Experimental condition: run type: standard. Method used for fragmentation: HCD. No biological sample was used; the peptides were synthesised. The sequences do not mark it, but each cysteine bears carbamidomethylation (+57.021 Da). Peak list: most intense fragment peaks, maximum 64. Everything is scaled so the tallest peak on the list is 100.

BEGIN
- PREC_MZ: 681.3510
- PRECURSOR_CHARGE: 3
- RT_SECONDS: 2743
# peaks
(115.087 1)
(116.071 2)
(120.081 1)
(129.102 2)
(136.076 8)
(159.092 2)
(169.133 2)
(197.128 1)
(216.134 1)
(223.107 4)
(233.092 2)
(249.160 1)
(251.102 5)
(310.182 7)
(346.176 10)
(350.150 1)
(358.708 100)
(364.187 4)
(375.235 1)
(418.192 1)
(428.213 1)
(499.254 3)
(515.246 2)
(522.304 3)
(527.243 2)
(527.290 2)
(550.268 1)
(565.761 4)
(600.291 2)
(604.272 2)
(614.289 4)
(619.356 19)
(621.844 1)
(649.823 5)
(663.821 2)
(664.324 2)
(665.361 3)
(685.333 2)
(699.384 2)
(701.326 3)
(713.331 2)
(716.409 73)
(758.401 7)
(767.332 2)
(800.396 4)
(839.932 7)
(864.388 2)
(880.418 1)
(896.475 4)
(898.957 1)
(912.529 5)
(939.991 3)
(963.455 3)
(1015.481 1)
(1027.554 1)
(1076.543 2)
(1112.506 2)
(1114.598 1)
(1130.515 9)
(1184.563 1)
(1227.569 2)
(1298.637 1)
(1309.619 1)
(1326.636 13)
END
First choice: YSLYWSKSDPVPPFISR
Posterior probability: 99%
Mods: none
Formula: C98H140N22O26
Bond coverage: 14 of 16
Identified fragments: {"y3": 375.235, "y4": 522.304, "y5": 619.356, "y5²⁺": 310.182, "y6": 716.409, "y6²⁺": 358.708, "y8": 912.529, "y9": 1027.554, "y10": 1114.598, "y11²⁺": 621.844, "y12²⁺": 665.361, "y13²⁺": 758.401, "y14²⁺": 839.932, "y15²⁺": 896.475, "y16²⁺": 939.991, "b2": 251.102, "b3": 364.187, "b5": 713.331, "b8": 1015.481, "b9": 1130.515, "b9²⁺": 565.761, "b10": 1227.569, "b10²⁺": 614.289, "b11": 1326.636, "b11²⁺": 663.821, "y6-NH3": 699.384, "b2-H2O": 233.092, "b3-H2O": 346.176, "b9-H2O": 1112.506, "b11-NH3": 1309.619, "a2": 223.107, "a5": 685.333, "a11": 1298.637, "internal-PV-CO": 169.133, "internal-PV": 197.128, "internal-SK": 216.134, "internal-YW": 350.150, "internal-SKSD": 418.192, "internal-KSDP": 428.213, "internal-SLYW": 550.268, "F immonium": 120.081, "Y immonium": 136.076, "W immonium": 159.092, "b11²⁺ iso1": 664.324}